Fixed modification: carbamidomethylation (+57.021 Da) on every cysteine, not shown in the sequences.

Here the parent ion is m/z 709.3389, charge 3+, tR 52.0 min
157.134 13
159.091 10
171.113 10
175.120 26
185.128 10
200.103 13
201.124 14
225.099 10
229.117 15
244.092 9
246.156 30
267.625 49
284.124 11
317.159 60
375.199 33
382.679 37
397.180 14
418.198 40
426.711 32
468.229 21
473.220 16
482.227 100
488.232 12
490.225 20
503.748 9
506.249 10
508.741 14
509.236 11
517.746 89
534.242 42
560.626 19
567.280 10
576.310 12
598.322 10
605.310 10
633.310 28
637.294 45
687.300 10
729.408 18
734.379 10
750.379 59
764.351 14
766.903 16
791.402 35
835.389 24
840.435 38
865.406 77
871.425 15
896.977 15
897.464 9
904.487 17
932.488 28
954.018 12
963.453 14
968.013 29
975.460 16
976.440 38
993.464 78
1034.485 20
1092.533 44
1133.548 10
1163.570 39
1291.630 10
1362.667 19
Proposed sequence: HSTAHVMAQAVQDLFDEAR (prob. 99%)
PTMs: none; Theoretical neutral mass: 2125.0011 Da; Precursor error: -2.9 ppm; Source protein: Threonine--tRNA ligase (thrS, Q0RTX6); Precursor neutral mass: 2124.995 Da; Order not fixed by the main ion series: H1-S2, T3-A4
Interpreted peaks:
y1 +R	175.12
y2 +A	246.16
y3 +E	375.20
y4 +D	490.23
y5 +F	637.29
y6 +L	750.38
y7 +D	865.41
y8 +Q	993.46
y9 +V	1092.53
y10 +A	1163.57
y11 +Q	1291.63
y12 +A	1362.67
b2 +HS	225.10
b4 +TA	397.18
b5 +H	534.24
b5 2+	267.63
b6 +V	633.31
b6 2+	317.16
b7 +M	764.35
b7 2+	382.68
b8 +A	835.39
b8 2+	418.20
b9 +Q	963.45
b9 2+	482.23
b10 +A	1034.49
b10 2+	517.75
b11 +V	1133.55
b11 2+	567.28
y8-H2O	975.46
y8-H2O 2+	488.23
b9-H2O 2+	473.22
b10-H2O 2+	508.74
b10-NH3 2+	509.24
a5	506.25
int. AV	171.11
int. AQ	200.10
int. DL-CO	201.12
int. DL	229.12
int. QD	244.09

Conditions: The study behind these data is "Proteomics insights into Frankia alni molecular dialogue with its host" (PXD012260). Taxonomy: Frankia alni ACN14a. Conditions of this sample: strain: ACN14a. The protease used was trypsin. The mass spectrometer was Q Exactive.